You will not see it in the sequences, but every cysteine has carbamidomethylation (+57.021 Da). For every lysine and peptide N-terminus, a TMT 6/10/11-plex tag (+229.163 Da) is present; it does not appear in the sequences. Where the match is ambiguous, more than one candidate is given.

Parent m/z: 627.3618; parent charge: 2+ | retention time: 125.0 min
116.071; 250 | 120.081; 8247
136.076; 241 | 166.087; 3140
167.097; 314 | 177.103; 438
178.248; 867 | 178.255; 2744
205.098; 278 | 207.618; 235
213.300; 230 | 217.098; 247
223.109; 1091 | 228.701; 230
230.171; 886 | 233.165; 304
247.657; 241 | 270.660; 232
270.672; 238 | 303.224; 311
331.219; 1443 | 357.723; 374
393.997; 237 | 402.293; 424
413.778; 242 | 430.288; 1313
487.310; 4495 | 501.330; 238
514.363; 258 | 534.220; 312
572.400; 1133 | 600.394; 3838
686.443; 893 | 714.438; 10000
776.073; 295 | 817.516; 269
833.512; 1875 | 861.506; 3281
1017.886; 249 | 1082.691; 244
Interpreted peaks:
120.081 → immonium F
166.087 → y1
205.098 → y2-18
223.109 → y2
230.171 → cleaved tag
303.224 → a1
331.219 → b1
402.293 → a2
430.288 → b2
487.310 → b3
572.400 → a4
600.394 → b4
686.443 → a5
714.438 → b5
833.512 → a6
861.506 → b6
Proposed sequence: TVGINFLGGF (confidence 99%)
Elemental formula: C57[13C]4H93N12[15N]O15
Error: +5.7 ppm
Matched intensity: 82%
Bond coverage: 8 of 9
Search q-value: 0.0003
From protein: UPF0210 protein Dhaf_1127 (Dhaf_1127, B8FZW3)
Specificity: one end was not made by the enzyme

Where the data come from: The sample under study is from Desulfitobacterium hafniense DCB-2. Sample conditions: strain: DCB-2; material: cells; extract: OFF-Gel peptide fraction; fraction: 05. Proteolysis: trypsin. Fragmentation by HCD; spectra measured on Orbitrap Fusion Lumos.